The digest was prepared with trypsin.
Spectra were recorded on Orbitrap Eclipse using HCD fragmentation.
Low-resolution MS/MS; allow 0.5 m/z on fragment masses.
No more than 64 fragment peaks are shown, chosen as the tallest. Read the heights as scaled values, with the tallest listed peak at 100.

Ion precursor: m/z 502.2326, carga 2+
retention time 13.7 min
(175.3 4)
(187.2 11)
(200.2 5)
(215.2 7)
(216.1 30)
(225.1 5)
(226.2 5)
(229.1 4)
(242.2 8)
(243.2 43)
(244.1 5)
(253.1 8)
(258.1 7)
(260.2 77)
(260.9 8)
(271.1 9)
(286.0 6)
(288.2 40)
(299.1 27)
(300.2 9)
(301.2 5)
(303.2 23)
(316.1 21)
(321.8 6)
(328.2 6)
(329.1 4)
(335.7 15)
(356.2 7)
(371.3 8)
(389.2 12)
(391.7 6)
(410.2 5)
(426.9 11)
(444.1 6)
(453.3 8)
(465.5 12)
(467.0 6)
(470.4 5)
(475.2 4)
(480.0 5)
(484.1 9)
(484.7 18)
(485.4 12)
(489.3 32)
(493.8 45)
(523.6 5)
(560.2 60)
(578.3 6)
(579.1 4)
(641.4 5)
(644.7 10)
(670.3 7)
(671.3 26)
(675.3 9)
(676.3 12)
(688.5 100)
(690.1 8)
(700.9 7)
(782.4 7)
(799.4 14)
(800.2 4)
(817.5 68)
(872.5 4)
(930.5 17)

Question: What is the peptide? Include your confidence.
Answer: WEQAGEQR
Estimated probability: 0.99
Alternatives: nothing close

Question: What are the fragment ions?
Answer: 688.5 y(6) | 817.5 y(7) | 560.2 y(5) | 288.2 a(2) | 489.3 y(4) | 671.3 y(6)-17 | 303.2 y(2) | 316.1 b(2) | 799.4 y(7)-18 | 670.3 y(6)-18 | 444.1 b(3) | 175.3 y(1) | 800.2 y(7)-18 13C

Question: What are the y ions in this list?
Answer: y1, y2, y4, y5, y6 and y7.

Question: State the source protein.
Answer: Nestin (Nes, Q6P5H2), residues 1568 to 1575.

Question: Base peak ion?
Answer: m/z 688.5: y(6), the last 6 residues (QAGEQR), charge 1+.

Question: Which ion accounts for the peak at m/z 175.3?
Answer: That's y(1) at m/z 175.3, in other words the last residue (R), charge 1+.